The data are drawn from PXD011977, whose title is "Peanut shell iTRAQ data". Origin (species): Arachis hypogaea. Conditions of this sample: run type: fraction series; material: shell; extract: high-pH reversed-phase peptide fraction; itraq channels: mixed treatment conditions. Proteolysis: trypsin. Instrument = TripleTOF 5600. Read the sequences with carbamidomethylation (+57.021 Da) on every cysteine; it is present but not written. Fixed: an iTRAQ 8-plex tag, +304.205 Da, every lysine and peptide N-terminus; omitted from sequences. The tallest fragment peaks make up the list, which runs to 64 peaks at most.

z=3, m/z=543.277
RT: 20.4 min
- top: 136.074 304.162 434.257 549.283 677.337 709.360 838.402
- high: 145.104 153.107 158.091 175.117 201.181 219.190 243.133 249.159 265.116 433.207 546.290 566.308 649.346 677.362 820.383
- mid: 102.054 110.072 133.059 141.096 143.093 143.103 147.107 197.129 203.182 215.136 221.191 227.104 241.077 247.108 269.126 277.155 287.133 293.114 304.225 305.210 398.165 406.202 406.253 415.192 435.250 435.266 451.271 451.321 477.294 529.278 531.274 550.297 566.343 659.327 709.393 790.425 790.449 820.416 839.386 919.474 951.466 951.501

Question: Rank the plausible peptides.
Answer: EDQLEYLEER
Probability: 99%

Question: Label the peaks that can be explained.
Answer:
136.074 → Imm-Y
158.091 → y1-17
175.117 → y1
243.133 → LE internal
249.159 → YL-28 internal
277.155 → YL internal
287.133 → y2-17
293.114 → EY internal
304.162 → y2
406.253 → a1
415.192 → y3-18
433.207 → y3
434.257 → b1
531.274 → b2-18
546.290 → y4
549.283 → b2
649.346 → a3
659.327 → b3-18
677.337 → b3
709.360 → y5
790.425 → b4
820.383 → y6-18
838.402 → y6
919.474 → b5
951.466 → y7

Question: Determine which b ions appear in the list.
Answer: b1, b2, b3, b4 and b5.